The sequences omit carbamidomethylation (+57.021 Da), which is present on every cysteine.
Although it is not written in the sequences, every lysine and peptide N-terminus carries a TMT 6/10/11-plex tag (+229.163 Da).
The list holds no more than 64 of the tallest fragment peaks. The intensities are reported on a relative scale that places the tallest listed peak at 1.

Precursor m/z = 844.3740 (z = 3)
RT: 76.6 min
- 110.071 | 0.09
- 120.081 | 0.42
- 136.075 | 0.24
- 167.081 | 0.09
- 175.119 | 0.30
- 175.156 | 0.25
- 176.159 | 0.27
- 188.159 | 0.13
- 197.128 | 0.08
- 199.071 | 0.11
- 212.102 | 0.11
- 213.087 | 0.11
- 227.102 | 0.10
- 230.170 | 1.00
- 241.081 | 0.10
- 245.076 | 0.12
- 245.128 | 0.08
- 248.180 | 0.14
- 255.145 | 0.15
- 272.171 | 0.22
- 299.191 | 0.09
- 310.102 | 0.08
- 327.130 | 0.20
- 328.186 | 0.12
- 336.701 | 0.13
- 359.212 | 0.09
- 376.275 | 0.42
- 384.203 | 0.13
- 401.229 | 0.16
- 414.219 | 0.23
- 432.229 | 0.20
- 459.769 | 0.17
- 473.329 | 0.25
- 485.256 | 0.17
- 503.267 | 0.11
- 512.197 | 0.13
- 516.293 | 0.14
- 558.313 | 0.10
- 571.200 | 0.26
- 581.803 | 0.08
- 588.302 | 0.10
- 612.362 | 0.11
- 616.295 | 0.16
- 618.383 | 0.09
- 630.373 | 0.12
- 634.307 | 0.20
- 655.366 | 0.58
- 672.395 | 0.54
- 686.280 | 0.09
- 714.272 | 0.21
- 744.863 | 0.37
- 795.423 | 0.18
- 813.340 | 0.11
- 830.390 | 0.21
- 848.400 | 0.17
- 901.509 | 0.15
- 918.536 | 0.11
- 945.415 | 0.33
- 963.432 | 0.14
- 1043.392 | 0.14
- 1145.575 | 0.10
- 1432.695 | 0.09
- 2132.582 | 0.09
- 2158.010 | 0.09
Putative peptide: S[Phospho]DAMVDDPNDEDFVPFRPR [99%]
PTMs: phosphorylation on S1
Formula: C103[13C]4H161N27[15N]O39PS
Calculated mass: 2530.1039 Da
Precursor error: -1.5 ppm
Explained intensity: 63%
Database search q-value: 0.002
Protein match: Zinc finger MYM-type protein 3 (ZMYM3, Q14202)
Location: 267-285
Neutral mass: 2530.100 Da
Specificity: one end was not made by the enzyme
Peak labels:
- 110.071 | 0.09 <none>
- 120.081 | 0.42 <F immonium>
- 136.075 | 0.24 <none>
- 167.081 | 0.09 <none>
- 175.119 | 0.30 <y1>
- 175.156 | 0.25 <none>
- 176.159 | 0.27 <none>
- 188.159 | 0.13 <none>
- 197.128 | 0.08 <internal-VP>
- 199.071 | 0.11 <none>
- 212.102 | 0.11 <internal-PN>
- 213.087 | 0.11 <internal-DP>
- 227.102 | 0.10 <none>
- 230.170 | 1.00 <tag ion>
- 241.081 | 0.10 <none>
- 245.076 | 0.12 <internal-DE>
- 245.128 | 0.08 <internal-PF>
- 248.180 | 0.14 <none>
- 255.145 | 0.15 <y2-NH3>
- 272.171 | 0.22 <y2>
- 299.191 | 0.09 <none>
- 310.102 | 0.08 <none>
- 327.130 | 0.20 <internal-DPN>
- 328.186 | 0.12 <y5-NH3(2+)>
- 336.701 | 0.13 <y5(2+)>
- 359.212 | 0.09 <none>
- 376.275 | 0.42 <none>
- 384.203 | 0.13 <none>
- 401.229 | 0.16 <internal-PFR>
- 414.219 | 0.23 <b2-H3PO4>
- 432.229 | 0.20 <none>
- 459.769 | 0.17 <y7(2+)>
- 473.329 | 0.25 <none>
- 485.256 | 0.17 <b3-H3PO4>
- 503.267 | 0.11 <none>
- 512.197 | 0.13 <b2>
- 516.293 | 0.14 <none>
- 558.313 | 0.10 <y4-NH3>
- 571.200 | 0.26 <internal-PNDED>
- 581.803 | 0.08 <y9(2+)>
- 588.302 | 0.10 <none>
- 612.362 | 0.11 <none>
- 616.295 | 0.16 <b4-H3PO4>
- 618.383 | 0.09 <none>
- 630.373 | 0.12 <none>
- 634.307 | 0.20 <none>
- 655.366 | 0.58 <y5-NH3>
- 672.395 | 0.54 <y5>
- 686.280 | 0.09 <a4>
- 714.272 | 0.21 <b4>
- 744.863 | 0.37 <y12(2+)>
- 795.423 | 0.18 <none>
- 813.340 | 0.11 <b5>
- 830.390 | 0.21 <b6-H3PO4>
- 848.400 | 0.17 <none>
- 901.509 | 0.15 <y7-NH3>
- 918.536 | 0.11 <y7>
- 945.415 | 0.33 <b7-H3PO4>
- 963.432 | 0.14 <none>
- 1043.392 | 0.14 <b7>
- 1145.575 | 0.10 <y9-NH3>
- 1432.695 | 0.09 <none>
- 2132.582 | 0.09 <none>
- 2158.010 | 0.09 <none>

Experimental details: Derived from Homo sapiens. Experimental condition: strain: KKU-213; material: biliary tract cancer cells; extract: IMAC phosphopeptide enrichment. Enzyme used for proteolysis: trypsin. MS used: Q Exactive.